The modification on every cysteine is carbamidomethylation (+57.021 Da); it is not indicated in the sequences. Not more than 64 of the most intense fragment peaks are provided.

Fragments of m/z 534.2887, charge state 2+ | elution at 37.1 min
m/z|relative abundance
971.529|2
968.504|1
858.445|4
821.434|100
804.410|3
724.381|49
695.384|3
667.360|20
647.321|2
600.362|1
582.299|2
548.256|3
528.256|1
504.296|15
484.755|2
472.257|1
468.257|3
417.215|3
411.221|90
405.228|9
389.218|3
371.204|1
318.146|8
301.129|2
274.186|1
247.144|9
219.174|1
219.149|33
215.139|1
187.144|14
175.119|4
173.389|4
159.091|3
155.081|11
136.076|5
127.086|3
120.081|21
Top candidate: VFPGYVMVR
Reliability: 0.99
Molecular formula: C51H78N12O11S; Error: -0.5 ppm; Share of listed intensity explained: 90%; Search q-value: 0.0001; From protein: Transcription termination/antitermination protein NusG (nusG, A0A0D8FWQ0); Organism: Ferrimicrobium acidiphilum
Ion assignments: imm(F) at 120.08 | internal-PG-CO at 127.09 | imm(Y) at 136.08 | internal-PG at 155.08 | y1 at 175.12 | a2 at 219.15 | b2 at 247.14 | y2 at 274.19 | internal-PGY at 318.15 | y3 at 405.23 | y7^2+ at 411.22 | internal-PGYV at 417.22 | y8^2+ at 484.76 | y4 at 504.30 | internal-PGYVM at 548.26 | internal-PGYVMV at 647.32 | y5 at 667.36 | y6 at 724.38 | y7-NH3 at 804.41 | y7 at 821.43 | y8 at 968.50

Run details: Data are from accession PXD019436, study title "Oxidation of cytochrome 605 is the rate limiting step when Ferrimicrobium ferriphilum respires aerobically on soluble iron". In terms of species, the sample is from Ferrimicrobium acidiphilum DSM 19497. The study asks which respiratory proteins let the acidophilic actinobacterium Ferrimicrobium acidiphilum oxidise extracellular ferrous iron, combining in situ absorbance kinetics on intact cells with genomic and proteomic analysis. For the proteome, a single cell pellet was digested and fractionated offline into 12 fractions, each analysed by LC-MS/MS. Recorded for this sample: run type: fraction series; strain: DSM 19497; material: cells; fraction: basic reverse phase fraction 02. The digesting enzyme was trypsin. Data were collected with HCD fragmentation on Orbitrap Fusion.